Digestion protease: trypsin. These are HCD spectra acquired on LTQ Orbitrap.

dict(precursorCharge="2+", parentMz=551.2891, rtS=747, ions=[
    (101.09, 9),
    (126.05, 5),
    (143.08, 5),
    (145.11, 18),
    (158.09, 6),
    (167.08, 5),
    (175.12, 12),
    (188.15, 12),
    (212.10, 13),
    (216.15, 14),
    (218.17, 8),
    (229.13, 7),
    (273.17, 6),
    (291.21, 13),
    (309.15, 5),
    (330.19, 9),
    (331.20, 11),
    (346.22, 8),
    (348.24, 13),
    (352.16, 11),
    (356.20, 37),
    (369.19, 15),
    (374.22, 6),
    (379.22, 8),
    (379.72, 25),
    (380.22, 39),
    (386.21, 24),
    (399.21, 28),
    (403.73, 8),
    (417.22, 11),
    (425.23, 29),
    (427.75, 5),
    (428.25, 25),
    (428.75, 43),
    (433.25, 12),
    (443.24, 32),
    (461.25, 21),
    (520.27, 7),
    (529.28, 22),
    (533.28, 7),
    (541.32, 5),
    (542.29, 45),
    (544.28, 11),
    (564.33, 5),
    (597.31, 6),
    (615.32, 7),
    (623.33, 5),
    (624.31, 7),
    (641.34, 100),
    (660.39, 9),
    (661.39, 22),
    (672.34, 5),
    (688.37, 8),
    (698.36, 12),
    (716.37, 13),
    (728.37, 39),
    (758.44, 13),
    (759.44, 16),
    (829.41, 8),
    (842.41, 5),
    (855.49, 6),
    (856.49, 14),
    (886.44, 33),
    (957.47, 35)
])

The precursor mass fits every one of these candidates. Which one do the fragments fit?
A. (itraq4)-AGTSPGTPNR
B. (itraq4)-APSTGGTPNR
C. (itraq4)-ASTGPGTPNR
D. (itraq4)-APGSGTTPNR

Answer A: (itraq4)-AGTSPGTPNR.

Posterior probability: 0.99
Explained peaks:
175.12: y1+
386.21: y3+
544.28: y5+
641.34: y6+
728.37: y7+
829.41: y8+
886.44: y9+
216.15: b1+
273.17: b2+
374.22: b3+
461.25: b4+
615.32: b6+
716.37: b7+
158.09: y1-NH3+
369.19: y3-NH3+
623.33: y6-H2O+
624.31: y6-NH3+
356.20: b3-H2O+
443.24: b4-H2O+
597.31: b6-H2O+
698.36: b7-H2O+
188.15: a1+
346.22: a3+
433.25: a4+
688.37: a7+
542.29: precursor-H2O++
212.10: int. PN
145.11: intact tag